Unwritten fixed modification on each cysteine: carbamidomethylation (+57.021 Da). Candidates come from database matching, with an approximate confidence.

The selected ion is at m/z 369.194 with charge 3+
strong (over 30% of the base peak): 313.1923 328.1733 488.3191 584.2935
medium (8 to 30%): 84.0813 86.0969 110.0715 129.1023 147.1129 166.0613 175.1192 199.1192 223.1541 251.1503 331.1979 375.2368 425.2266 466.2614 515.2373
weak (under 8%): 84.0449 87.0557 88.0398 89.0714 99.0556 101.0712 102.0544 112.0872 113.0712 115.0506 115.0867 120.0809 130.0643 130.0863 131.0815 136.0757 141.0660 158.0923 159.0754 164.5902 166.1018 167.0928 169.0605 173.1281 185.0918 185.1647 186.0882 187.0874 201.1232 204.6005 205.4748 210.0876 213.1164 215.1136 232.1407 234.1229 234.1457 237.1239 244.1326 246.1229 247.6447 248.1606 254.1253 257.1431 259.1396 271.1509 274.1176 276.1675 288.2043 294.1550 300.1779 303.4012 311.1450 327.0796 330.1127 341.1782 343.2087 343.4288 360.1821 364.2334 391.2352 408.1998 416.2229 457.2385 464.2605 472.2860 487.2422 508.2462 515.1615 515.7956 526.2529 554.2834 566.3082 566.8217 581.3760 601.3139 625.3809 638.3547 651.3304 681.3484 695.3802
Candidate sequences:
  NRGPPPS[Dehydrated]WGR (confidence 0.85)
  other (confidence 0.15)
Formula: C49H72N18O12
Protein: Serine/arginine-rich splicing factor 3 (SRSF3, P84103)
Residues: 89-98
Observed mass: 1104.560 Da
Explained peaks: b3 (328.1733) | y5 (584.2935) | y1 (175.1192) | b4 (425.2266) | b3++ (164.5902) | y6 (681.3484) | b4++ (213.1164) | a1 (87.0557) | b2 (271.1509) | y2-NH3 (215.1136) | y1-NH3 (158.0923) | y4 (487.2422) | y6++ (341.1782) | a3 (300.1779) | b3-NH3 (311.1450) | Imm-R-NH3 (112.0872) | b2-NH3 (254.1253) | b4-NH3 (408.1998) | y2 (232.1407) | b4-NH3++ (204.6005)

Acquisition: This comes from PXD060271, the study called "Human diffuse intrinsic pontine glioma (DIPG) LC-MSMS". The analysed material came from Homo sapiens. Digest: trypsin. Run on Q Exactive HF, fragmented with HCD.